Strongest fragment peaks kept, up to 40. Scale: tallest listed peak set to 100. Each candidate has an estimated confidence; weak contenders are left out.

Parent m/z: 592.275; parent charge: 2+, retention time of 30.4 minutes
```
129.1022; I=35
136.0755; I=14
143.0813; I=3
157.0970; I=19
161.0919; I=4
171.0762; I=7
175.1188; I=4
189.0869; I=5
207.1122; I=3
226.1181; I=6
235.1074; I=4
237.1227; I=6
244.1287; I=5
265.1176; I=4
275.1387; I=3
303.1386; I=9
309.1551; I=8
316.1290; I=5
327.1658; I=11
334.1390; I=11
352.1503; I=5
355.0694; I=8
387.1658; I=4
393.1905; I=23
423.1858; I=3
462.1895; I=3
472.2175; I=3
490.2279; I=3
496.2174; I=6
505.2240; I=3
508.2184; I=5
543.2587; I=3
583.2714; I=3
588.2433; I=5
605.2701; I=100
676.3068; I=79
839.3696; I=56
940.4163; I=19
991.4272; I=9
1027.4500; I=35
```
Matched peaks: y1 +R 175.1188, y3 +MS 393.1905, y4 +D 508.2184, y5 +P 605.2701, y5^2+ 303.1386, y6 +A 676.3068, y7 +Y 839.3696, y8 +T 940.4163, y9 +S 1027.4500, b2 +GV 157.0970, b3 +S 244.1287, y5-NH3 588.2433, y9-H2O^2+ 505.2240, b3-H2O 226.1181, b4-H2O 327.1658, b5-H2O 490.2279, a2 129.1022, precursor-H2O^2+ 583.2714, int. ST-CO 161.0919, int. ST-H2O 171.0762, int. ST 189.0869, int. YA-CO 207.1122, int. YA 235.1074, int. TY-CO 237.1227, int. TY 265.1176, int. STY-H2O 334.1390, int. STY 352.1503, int. STYA 423.1858, imm. Y 136.0755
First choice: GVSTYAPDMSR
How sure: 99%
PTMs: none | Calculated mass: 1182.5339 Da | Matched intensity: 90% | Backbone bonds with an ion: 8 of 10 | Protein match: Chymotrypsin-like elastase family member 2B (CELA2B, P08218) | Residues: 18-28 | Neutral mass: 1182.535 Da | Residues whose order the peaks leave open: G1-V2, M9-S10

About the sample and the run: The sample is from Homo sapiens. Precursor fragmentation: HCD.